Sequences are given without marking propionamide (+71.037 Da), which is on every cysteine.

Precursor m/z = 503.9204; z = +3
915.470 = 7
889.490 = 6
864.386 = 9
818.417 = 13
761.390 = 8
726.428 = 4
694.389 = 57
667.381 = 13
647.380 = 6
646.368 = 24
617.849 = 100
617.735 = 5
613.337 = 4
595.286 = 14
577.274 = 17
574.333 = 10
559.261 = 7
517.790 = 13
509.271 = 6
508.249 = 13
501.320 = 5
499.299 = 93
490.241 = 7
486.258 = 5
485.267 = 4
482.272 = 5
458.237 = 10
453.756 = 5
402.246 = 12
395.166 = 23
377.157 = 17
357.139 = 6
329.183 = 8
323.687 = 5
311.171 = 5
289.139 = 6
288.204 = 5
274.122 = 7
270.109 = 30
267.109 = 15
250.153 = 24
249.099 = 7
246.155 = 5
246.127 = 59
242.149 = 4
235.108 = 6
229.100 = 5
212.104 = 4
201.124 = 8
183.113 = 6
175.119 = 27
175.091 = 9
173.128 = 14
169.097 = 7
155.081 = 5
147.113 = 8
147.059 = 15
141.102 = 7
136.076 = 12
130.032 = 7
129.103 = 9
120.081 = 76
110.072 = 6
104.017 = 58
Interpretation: EHQISPGDFPNLR
Conf.: confident
Modifications: none; Monoisotopic mass: 1508.7372 Da; Mass error: +1.4 ppm; Matched intensity: 53%; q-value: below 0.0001; Source protein: EH domain-containing protein 1 (EHD1, Q5E9R3); Position in protein: 345-357; Taxon: Bos taurus; Neutral mass: 1508.739 Da
Matched peaks: [(175.119, "y1"), (288.204, "y2"), (402.246, "y3"), (499.299, "y4"), (250.153, "y4++"), (646.368, "y5"), (323.687, "y5++"), (761.390, "y6"), (818.417, "y7"), (915.470, "y8"), (458.237, "y8++"), (267.109, "b2"), (395.166, "b3"), (508.249, "b4"), (595.286, "b5"), (864.386, "b8"), (482.272, "y4-NH3"), (249.099, "b2-H2O"), (377.157, "b3-H2O"), (490.241, "b4-H2O"), (577.274, "b5-H2O"), (289.139, "b5-H2O++"), (155.081, "int. PG"), (173.128, "int. IS-CO"), (183.113, "int. IS-H2O"), (201.124, "int. IS"), (212.104, "int. PN"), (242.149, "int. QI"), (270.109, "int. PGD"), (311.171, "int. QIS-H2O"), (329.183, "int. QIS"), (357.139, "int. SPGD"), (110.072, "immonium H"), (120.081, "immonium F")]

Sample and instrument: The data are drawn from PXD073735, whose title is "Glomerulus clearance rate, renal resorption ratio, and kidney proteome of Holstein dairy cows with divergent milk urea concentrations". Origin (species): Bos taurus. Sample details: strain: German Holstein; material: kidney cortex and medulla; medium: total mixed ration, 15% crude protein. Enzyme: trypsin. Instrument | Q Exactive HF.